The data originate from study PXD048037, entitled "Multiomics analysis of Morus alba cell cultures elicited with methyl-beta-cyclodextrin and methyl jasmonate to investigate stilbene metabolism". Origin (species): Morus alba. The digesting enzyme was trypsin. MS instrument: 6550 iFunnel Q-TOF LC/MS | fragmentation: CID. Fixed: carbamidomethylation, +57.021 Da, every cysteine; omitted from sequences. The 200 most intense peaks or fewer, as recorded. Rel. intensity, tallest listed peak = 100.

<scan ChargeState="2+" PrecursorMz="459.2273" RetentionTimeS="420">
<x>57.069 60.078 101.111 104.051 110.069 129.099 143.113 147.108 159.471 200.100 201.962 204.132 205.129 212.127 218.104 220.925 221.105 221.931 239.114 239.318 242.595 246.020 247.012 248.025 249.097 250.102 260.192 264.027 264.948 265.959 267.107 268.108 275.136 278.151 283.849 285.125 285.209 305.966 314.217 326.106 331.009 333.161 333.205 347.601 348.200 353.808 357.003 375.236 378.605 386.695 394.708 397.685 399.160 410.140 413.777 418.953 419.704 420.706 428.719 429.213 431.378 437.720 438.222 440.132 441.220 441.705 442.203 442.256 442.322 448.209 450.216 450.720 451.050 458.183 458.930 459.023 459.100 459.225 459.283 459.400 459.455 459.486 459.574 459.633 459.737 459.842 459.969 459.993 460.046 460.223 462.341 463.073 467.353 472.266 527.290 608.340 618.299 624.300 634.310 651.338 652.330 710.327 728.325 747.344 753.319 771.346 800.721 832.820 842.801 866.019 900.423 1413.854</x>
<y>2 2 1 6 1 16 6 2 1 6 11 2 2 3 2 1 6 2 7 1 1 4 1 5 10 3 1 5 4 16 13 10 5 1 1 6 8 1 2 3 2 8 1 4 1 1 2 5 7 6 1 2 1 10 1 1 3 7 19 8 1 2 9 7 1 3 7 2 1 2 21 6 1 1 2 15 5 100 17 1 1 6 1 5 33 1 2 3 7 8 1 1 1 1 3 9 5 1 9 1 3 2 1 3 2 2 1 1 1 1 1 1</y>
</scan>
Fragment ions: 204.132: y2+, 375.236: y3+, 651.338: y5+, 394.708: y6++, 267.107: b2+, 771.346: b6+, 634.310: y5-NH3+, 249.097: b2-H2O+, 753.319: b6-H2O+, 239.114: a2+, 450.216: prec-H2O++, 459.225: prec++, 110.069: Imm-H, 250.102: b2-H2O+ iso1, 450.720: prec-H2O++ iso1
Candidate: EHFEK(+43.01)GK, 90%
Mods: carbamylation on K5 | Formula: C40H60N12O13 | Calculated monoisotopic mass: 916.4403 Da | Bonds covered: 5 of 6 | Measured neutral mass: 916.440 Da | Residues the ladder does not order: F3-E4